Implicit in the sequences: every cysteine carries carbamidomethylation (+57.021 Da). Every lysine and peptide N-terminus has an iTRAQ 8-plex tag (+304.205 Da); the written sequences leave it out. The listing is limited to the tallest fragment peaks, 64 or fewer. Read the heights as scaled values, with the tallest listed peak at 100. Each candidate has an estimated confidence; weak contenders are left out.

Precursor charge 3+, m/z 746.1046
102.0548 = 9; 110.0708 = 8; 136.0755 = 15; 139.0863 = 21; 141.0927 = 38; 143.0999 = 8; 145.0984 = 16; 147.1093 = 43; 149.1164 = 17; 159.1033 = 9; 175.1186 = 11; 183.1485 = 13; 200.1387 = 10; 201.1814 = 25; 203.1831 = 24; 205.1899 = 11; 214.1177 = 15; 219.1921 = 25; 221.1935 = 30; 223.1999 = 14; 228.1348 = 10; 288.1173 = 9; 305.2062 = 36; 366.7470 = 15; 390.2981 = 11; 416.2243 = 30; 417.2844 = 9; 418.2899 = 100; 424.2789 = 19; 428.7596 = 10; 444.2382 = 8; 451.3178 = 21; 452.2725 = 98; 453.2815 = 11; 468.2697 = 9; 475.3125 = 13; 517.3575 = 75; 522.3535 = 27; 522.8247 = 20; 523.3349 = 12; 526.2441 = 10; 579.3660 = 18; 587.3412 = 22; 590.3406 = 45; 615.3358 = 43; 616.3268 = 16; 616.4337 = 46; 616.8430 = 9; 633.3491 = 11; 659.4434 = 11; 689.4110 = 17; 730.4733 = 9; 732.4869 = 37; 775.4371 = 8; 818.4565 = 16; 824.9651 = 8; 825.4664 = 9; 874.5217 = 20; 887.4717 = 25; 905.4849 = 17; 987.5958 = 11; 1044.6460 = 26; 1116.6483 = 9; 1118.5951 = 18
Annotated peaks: 451.3178 y1, 522.3535 y2, 732.4869 y4, 366.7470 y4 2+, 418.2899 b1, 659.4434 b4, 730.4733 b5, 874.5217 b7, 987.5958 b8, 1116.6483 b9, 616.8430 y9-NH3 2+, 390.2981 a1, 288.1173 ETG internal, 102.0548 imm. E
Proposed peptide: IAGLASGLETGETPIAK (very strong)
Formula: C85[13C]14H170N24[15N]2O31
Monoisotopic mass: 2235.2936 Da
Precursor mass error: -0.7 ppm
Matched intensity: 22%
Bonds covered: 9 of 16
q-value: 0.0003
Probably mixed in: GIDVESVNLVVNYDLPVKPGSR (4+, m/z 745.43): 175.1186 y1, 416.2243 y4, 475.3125 b2, 590.3406 b3, 689.4110 b4, 905.4849 b6, 1044.6460 y7, 1118.5951 b8

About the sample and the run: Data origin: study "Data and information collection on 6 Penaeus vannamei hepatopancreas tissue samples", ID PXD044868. The sample comes from Penaeus vannamei. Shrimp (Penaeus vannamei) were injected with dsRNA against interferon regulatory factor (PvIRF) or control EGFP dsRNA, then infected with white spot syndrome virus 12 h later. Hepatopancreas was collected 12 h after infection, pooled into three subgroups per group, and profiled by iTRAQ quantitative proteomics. Sample conditions: material: hepatopancreas; treatment: white spot syndrome virus infection; time: 12 h post infection. Protease for the digest: trypsin. Spectrometer: Q Exactive HF.